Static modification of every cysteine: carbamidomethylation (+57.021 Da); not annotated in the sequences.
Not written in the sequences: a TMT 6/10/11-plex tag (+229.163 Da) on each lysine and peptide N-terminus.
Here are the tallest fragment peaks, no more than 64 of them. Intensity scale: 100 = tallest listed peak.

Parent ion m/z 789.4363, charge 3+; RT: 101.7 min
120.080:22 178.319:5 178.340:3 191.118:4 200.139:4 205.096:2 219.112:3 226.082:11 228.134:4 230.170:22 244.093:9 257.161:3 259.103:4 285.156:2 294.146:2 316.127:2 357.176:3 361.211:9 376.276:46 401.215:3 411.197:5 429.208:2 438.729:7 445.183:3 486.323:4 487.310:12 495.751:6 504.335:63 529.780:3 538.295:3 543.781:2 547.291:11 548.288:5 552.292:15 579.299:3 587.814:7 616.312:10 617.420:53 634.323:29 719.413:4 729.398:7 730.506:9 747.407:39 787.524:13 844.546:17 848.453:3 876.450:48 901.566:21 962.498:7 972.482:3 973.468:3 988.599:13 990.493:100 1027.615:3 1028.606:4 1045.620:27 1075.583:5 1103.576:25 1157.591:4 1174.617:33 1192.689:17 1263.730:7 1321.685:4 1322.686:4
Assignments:
376.276 → y1 +K
504.335 → y2 +Q
617.420 → y3 +L
730.506 → y4 +L
787.524 → y5 +G
844.546 → y6 +G
901.566 → y7 +G
988.599 → y8 +S
1045.620 → y9 +G
1192.689 → y10 +F
1263.730 → y11 +A
361.211 → b1 +M
547.291 → b2 +W
634.323 → b3 +S
747.407 → b4 +I
876.450 → b5 +E
990.493 → b6 +N
1103.576 → b7 +I
1174.617 → b8 +A
1321.685 → b9 +F
486.323 → y2-H2O
487.310 → y2-NH3
1027.615 → y9-H2O
616.312 → b3-H2O
729.398 → b4-H2O
972.482 → b6-H2O
973.468 → b6-NH3
1157.591 → b8-NH3
719.413 → a4
848.453 → a5
962.498 → a6
1075.583 → a7
191.118 → internal AF-CO
200.139 → internal NI-CO
205.096 → internal FG
219.112 → internal AF
226.082 → internal EN-H2O
228.134 → internal NI
244.093 → internal EN
259.103 → internal GSGG
285.156 → internal GGGL
357.176 → internal IEN
120.080 → imm F
230.170 → cleaved tag
1322.686 → b9 13C
Peptide: MWSIENIAFGSGGGLLQK - high
PTMs: only the fixed ones; Elemental formula: C102[13C]8H174N24[15N]2O29S; Calculated monoisotopic mass: 2365.2870 Da; Bonds covered: 17 of 17; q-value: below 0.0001; From protein: Nicotinamide phosphoribosyltransferase (NAMPT, P43490); Organism: Homo sapiens; Order not shown by the fragments: none

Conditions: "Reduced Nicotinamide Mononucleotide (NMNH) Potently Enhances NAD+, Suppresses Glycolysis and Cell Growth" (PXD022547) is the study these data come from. Sample source (organism): Homo sapiens. Experimental condition: material: cultured cells. The digesting enzyme was trypsin. For these measurements the instrument was Orbitrap Fusion Lumos and fragmentation was done by HCD.